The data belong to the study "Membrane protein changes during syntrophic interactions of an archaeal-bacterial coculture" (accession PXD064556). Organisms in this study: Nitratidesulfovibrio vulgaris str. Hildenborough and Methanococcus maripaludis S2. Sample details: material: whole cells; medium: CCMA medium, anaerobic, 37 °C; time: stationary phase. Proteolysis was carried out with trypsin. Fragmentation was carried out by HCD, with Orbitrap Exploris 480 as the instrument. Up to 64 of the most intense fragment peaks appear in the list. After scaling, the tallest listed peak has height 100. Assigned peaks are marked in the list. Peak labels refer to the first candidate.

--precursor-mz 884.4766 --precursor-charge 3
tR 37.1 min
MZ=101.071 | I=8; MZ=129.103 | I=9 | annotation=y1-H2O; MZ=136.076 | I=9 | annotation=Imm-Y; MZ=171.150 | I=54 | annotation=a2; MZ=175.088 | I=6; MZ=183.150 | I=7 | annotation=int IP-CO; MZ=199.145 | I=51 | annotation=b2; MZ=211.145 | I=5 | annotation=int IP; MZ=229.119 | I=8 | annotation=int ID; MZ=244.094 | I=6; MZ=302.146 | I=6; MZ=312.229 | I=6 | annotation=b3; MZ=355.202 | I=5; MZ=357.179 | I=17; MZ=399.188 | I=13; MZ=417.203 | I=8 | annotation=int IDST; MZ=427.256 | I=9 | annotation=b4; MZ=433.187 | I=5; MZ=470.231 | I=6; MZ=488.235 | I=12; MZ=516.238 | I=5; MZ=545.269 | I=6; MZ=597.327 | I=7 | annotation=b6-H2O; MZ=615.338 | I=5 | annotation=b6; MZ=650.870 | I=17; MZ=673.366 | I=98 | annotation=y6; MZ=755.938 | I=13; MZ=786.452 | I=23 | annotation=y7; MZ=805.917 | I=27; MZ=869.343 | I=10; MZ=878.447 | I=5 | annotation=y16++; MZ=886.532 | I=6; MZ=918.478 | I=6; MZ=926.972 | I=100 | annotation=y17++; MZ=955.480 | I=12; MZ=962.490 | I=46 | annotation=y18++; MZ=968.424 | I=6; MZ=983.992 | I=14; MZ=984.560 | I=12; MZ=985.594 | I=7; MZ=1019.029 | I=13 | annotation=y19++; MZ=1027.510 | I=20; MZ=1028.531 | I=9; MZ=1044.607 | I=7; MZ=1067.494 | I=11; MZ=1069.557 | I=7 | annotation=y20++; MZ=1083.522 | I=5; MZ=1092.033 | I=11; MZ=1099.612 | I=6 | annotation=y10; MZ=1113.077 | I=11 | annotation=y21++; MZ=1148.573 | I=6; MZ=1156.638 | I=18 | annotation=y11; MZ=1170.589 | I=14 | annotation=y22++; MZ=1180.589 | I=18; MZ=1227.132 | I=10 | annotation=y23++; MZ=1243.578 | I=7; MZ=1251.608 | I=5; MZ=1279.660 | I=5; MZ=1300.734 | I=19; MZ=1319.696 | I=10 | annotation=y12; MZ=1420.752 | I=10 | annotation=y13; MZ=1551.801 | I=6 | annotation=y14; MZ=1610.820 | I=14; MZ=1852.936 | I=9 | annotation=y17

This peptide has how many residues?
Its length is 25 residues.

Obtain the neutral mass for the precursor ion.
The calculation (m/z − 1.00728) × 3 returns 2650.408 Da.

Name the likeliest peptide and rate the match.
1. VVIDSTLAPGFMTYGDVVIPGRSEK (fairly confident)

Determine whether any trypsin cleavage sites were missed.
1: after R22.

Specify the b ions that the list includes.
b2, b3, b4 and b6.

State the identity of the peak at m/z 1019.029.
That's y19++ at m/z 1019.029, in other words the last 19 residues (LAPGFMTYGDVVIPGRSEK), charge 2+.